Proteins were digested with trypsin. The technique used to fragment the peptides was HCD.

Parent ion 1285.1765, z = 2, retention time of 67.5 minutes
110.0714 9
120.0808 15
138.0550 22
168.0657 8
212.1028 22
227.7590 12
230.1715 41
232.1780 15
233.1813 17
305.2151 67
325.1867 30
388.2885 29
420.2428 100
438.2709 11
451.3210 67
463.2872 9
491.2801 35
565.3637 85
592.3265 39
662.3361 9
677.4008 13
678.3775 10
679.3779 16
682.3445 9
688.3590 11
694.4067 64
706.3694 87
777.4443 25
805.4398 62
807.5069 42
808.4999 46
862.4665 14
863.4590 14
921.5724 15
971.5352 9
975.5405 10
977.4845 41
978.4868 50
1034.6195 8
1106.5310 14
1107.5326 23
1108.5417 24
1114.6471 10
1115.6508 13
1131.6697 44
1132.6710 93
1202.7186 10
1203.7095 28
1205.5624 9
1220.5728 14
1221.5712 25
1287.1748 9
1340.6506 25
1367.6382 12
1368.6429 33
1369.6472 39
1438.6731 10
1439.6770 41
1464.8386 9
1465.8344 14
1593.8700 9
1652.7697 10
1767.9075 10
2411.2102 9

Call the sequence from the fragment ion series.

The precursor sits at m/z 1285.1765 with charge 2+, so the neutral mass is 2568.338 Da.

y fragments, read from the C-terminus, starting with one water and one proton (19.018):
y1 451.3210: +432.3032 = K(+304.21)
y2 565.3637: +114.0427 = N
y3 694.4067: +129.0430 = E
y(n) 1034.6195: +340.2128 = residues not identified by this step
y(n) 1131.6697: +97.0502 = P
y(n) 1202.7186: +71.0489 = A
From the last y ion to the intact peptide (MH+): 1366.63 = residues not identified by this step

Take a proton (1.007) as the start and read the b series from the N-terminus:
b1 420.2428: +419.2355 = D with the terminal +304.21
b2 491.2801: +71.0373 = A
b3 592.3265: +101.0464 = T
b4 706.3694: +114.0429 = N
b5 805.4398: +99.0704 = V
b6 862.4665: +57.0267 = G
b7 977.4845: +115.0180 = D
b8 1106.5310: +129.0465 = E
b(n) 1220.5728: +114.0418 = tentatively N, or G + G
b(n) 1367.6382: +147.0654 = F
b(n) 1438.6731: +71.0349 = A

Partial sequence: (+304.21)-DATNVGDE[gap 114.0418]FAP[gap 340.2128]ENK(+304.21).

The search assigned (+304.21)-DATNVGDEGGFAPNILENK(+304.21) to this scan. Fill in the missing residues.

114.0418 Da is GG, whose residues add up to 114.043.
340.2128 Da is NIL, whose residues add up to 340.211.
Calculated mass 2568.332 Da; observed 2568.338 Da.

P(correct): 0.99
Explained peaks: {"420.2428": "b1", "706.3694": "b4", "565.3637": "y2", "305.2151": "intact tag", "451.3210": "y1", "694.4067": "y3", "805.4398": "b5", "978.4868": "b7 M+1", "1131.6697": "y7", "977.4845": "b7", "592.3265": "b3", "491.2801": "b2", "325.1867": "internal PNI", "777.4443": "a5", "212.1028": "internal PN", "120.0808": "imm F", "1220.5728": "b10", "1106.5310": "b8", "862.4665": "b6", "1115.6508": "y7-NH3 M+1", "1367.6382": "b11", "688.3590": "b4-H2O", "438.2709": "internal PNIL", "1114.6471": "y7-NH3", "678.3775": "a4", "1438.6731": "b12", "1202.7186": "y8", "463.2872": "a2", "1034.6195": "y6"}